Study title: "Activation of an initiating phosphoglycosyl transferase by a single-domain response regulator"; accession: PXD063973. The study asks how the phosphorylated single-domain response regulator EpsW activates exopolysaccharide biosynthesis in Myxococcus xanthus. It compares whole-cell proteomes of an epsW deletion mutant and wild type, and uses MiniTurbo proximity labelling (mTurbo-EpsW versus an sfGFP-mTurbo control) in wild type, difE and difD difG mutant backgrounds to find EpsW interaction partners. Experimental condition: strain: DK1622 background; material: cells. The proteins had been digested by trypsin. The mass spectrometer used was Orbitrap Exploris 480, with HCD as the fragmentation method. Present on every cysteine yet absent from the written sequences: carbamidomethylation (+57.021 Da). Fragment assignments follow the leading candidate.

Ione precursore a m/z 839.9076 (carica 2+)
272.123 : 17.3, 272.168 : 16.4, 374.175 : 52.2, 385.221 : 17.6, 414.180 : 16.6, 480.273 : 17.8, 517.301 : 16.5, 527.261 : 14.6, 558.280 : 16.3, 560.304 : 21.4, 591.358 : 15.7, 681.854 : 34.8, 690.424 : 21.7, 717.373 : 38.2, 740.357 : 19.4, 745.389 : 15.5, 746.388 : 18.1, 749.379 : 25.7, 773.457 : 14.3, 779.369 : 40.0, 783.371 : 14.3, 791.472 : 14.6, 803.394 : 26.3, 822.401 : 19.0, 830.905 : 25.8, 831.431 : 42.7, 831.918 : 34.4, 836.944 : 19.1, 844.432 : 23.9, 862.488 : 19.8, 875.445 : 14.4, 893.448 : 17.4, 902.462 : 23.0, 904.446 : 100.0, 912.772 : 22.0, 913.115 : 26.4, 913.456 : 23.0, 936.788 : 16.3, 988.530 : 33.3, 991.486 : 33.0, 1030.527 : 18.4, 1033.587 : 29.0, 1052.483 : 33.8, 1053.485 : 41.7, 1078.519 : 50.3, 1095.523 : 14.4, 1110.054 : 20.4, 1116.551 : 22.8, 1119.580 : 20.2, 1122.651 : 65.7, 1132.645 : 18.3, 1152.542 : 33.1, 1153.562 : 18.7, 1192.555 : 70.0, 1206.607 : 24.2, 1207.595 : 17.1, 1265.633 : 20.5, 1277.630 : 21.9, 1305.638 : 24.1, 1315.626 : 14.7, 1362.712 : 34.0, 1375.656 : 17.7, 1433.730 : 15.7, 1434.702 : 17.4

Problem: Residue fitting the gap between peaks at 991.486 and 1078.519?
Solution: Here the gap is 87.033, a match for serine (S) with its residue mass of 87.032.

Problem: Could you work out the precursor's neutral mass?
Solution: The m/z less the proton mass (1.00728), all multiplied by 2, is 1677.801 Da.

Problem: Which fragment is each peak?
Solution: 904.446 = y8 | 991.486 = y9 | 1078.519 = y10 | 1192.555 = y11 | 1305.638 = y12 | 1434.702 = y13 | 783.371 = y14 2+ | 374.175 = b3 | 1375.656 = b13 | 830.905 = precursor-H2O 2+ | 272.123 = int SSP

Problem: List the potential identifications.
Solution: LMEINSSPGFEGLER
Posterior probability: 99%

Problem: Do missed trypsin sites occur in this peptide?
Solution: None.

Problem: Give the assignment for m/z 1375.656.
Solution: m/z 1375.656 = b13; the first 13 residues (LMEINSSPGFEGL), charge 1+.

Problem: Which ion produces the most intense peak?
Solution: The ion y8 accounts for m/z 904.446: the last 8 residues (PGFEGLER), charge 1+.